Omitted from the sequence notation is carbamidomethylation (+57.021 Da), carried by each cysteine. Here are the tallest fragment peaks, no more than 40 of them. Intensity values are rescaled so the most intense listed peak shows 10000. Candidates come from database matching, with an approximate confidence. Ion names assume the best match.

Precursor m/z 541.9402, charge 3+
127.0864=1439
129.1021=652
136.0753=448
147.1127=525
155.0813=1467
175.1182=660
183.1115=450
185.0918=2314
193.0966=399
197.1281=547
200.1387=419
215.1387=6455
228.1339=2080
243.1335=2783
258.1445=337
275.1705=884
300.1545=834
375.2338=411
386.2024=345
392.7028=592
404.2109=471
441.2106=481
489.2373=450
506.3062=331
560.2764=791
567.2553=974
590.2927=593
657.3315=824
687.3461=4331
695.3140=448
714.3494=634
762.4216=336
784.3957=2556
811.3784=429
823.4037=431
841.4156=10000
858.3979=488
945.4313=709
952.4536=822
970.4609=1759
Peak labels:
| m/z | ion |
|---|---|
| 175.1182 | y1 +R |
| 489.2373 | y4 +ANE |
| 560.2764 | y5 +A |
| 657.3315 | y6 +P |
| 714.3494 | y7 +G |
| 858.3979 | y9 +GS |
| 945.4313 | y10 +S |
| 228.1339 | b3 +GGI |
| 200.1387 | a3 |
ID: GGILPGPSSGSGPAANER
Probability: 0.90
Modifications: none
Theoretical neutral mass: 1622.8012 Da
Bond coverage: 8 of 17
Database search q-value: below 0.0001
Taxon: Sordaria macrospora
Residues the ladder does not order: G1-I3, L4-S8, G10-S11, A15-E17

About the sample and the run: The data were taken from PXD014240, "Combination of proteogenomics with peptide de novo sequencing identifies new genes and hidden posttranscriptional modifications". The sample derives from Sordaria macrospora. The proteins had been digested by trypsin.